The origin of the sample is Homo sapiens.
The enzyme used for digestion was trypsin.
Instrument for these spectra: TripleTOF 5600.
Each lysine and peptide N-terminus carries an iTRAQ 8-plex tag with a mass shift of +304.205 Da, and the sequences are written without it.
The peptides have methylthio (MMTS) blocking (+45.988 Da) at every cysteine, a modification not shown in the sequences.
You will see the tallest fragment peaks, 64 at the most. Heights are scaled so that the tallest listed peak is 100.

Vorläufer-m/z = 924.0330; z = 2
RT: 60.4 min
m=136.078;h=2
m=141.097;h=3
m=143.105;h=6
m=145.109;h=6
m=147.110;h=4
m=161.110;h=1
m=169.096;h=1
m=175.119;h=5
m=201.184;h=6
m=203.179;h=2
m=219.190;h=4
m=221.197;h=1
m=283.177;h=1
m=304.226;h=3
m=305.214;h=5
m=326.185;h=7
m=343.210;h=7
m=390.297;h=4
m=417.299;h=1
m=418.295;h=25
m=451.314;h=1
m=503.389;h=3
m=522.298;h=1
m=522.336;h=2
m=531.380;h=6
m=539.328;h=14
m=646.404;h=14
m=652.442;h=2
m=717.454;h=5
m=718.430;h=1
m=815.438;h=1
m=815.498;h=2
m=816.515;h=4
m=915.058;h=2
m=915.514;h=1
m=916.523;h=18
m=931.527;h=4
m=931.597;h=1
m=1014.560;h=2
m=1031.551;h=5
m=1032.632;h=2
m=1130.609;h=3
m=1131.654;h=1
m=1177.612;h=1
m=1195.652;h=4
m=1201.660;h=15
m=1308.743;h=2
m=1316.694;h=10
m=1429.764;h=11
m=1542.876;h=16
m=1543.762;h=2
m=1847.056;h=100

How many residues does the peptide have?
The peptide is 14 residues long.

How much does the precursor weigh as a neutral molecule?
1846.051 Da, obtained as 2 × (m/z − 1.00728).

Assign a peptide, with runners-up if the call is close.
* LLDAVDTYIPVPAR - very strong, 99%

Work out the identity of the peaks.
136.078 (imm Y) | 169.096 (int PA) | 175.119 (y1) | 305.214 (tag ion) | 326.185 (y3-NH3) | 343.210 (y3) | 390.297 (a1) | 418.295 (b1) | 503.389 (a2) | 522.298 (y5-NH3) | 531.380 (b2) | 539.328 (y5) | 646.404 (b3) | 717.454 (b4) | 816.515 (b5) | 915.514 (prec-NH3²⁺) | 916.523 (y8) | 931.527 (b6) | 1014.560 (b7-H2O) | 1031.551 (y9) | 1130.609 (y10) | 1195.652 (b8) | 1201.660 (y11) | 1308.743 (b9) | 1316.694 (y12) | 1429.764 (y13) | 1847.056 (prec)

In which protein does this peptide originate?
Elongation factor Tu, mitochondrial (TUFM, P49411), residues 242 to 255.